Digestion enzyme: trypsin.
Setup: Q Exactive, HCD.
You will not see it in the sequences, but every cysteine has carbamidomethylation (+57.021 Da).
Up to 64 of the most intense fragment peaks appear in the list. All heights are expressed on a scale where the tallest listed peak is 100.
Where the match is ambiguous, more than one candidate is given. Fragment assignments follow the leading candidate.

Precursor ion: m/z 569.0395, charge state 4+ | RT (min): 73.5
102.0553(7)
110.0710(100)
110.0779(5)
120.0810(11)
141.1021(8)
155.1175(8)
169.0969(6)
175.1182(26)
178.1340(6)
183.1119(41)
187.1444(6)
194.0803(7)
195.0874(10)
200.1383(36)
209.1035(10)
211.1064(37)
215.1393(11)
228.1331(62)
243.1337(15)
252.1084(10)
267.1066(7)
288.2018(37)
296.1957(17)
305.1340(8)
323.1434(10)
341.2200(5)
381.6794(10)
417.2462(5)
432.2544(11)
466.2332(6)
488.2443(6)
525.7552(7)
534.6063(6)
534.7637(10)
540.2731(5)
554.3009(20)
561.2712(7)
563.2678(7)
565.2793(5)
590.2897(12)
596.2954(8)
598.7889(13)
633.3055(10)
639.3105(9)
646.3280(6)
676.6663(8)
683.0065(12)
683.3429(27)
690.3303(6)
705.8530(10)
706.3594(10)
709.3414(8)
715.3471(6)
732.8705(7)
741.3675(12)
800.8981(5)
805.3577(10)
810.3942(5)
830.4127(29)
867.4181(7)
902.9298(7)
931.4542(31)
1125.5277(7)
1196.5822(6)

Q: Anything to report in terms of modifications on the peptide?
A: No, none to report.

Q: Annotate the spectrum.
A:
| m/z | ion |
|---|---|
| 175.1182 | y1 |
| 288.2018 | y2 |
| 417.2462 | y3 |
| 554.3009 | y4 |
| 683.3429 | y5 |
| 830.4127 | y6 |
| 931.4542 | y7 |
| 466.2332 | y7^2 |
| 534.7637 | y8^2 |
| 1125.5277 | y9 |
| 563.2678 | y9^2 |
| 1196.5822 | y10 |
| 598.7889 | y10^2 |
| 705.8530 | y12^2 |
| 741.3675 | y13^2 |
| 540.2731 | y14^3 |
| 228.1331 | b2 |
| 341.2200 | b3 |
| 525.7552 | y8-18^2 |
| 590.2897 | y10-17^2 |
| 646.3280 | y11-18^2 |
| 732.8705 | y13-17^2 |
| 800.8981 | y14-18^2 |
| 211.1064 | b2-17 |
| 200.1383 | a2 |
| 187.1444 | int TL-28 |
| 195.0874 | int GH |
| 209.1035 | int HA |
| 215.1393 | int TL |
| 243.1337 | int LE |
| 252.1084 | int NH |
| 267.1066 | int EH |
| 323.1434 | int ANH |
| 102.0553 | imm(E) |
| 110.0710 | imm(H) |
| 120.0810 | imm(F) |
| 706.3594 | y12^2 13C |

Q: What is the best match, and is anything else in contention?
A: LNLEANHATLAGHTFEHELR
Conf.: near certain

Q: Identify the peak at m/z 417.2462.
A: m/z 417.2462 is due to y3, that is, the last 3 residues (ELR), charge 1+.

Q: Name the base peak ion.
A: The ion at m/z 110.0710 is imm(H), corresponding to the immonium ion of histidine.